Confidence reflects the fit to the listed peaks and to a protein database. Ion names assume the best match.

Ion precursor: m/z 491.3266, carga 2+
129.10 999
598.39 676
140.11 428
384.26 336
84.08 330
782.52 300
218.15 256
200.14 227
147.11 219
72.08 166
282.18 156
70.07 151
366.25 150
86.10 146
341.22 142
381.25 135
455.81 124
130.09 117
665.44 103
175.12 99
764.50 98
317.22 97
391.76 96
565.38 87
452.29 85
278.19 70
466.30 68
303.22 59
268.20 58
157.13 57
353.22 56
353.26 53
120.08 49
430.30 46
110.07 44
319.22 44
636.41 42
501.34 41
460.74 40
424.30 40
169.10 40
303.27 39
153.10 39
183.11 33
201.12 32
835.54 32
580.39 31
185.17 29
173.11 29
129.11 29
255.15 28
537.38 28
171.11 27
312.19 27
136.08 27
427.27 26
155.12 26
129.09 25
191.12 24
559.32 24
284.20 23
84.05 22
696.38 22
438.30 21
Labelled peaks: 129.10 y1-H2O, 598.39 y6, 384.26 b3, 84.08 imm. K-NH3, 782.52 y7, 218.15 y2, 200.14 b2, 147.11 y1, 72.08 imm. V, 282.18 int(K[Propionyl]P), 70.07 imm. P, 366.25 b3-H2O, 86.10 imm. L/I, 381.25 int(PALV), 455.81 y8^2, 130.09 y1-NH3, 665.44 b6, 764.50 b7, 317.22 y3, 391.76 y7^2, 452.29 int(PALVA), 466.30 int(K[Propionyl]PAL), 353.22 int(K[Propionyl]PA), 430.30 y4, 501.34 y5, 169.10 int(PA), 183.11 b2-NH3, 201.12 y2-NH3, 835.54 b8, 171.11 int(VA), 284.20 int(ALV)
Match: AKK[Propionyl]PALVAK
Confidence in the match: highly likely, 90%
Also possible: none
Modified residues: propionylation on K3
Molecular formula: C46H84N12O11
Explained intensity: 75%
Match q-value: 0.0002
Observed mass: 980.639 Da

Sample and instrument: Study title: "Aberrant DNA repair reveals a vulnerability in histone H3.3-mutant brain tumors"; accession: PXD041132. organism=Homo sapiens. Total extracts run on SDS-PAGE; histone and SNAP-H3.3 bands excised, propionylated, trypsin digested, C8 StageTip cleaned; C18 nanoLC 50-min gradient, Q Exactive HF DDA top10. Sample conditions: strain: U2OS; material: cells (histone gel bands from total extract). The protease here was trypsin. The spectra come from Q Exactive HF, and fragmentation was by HCD.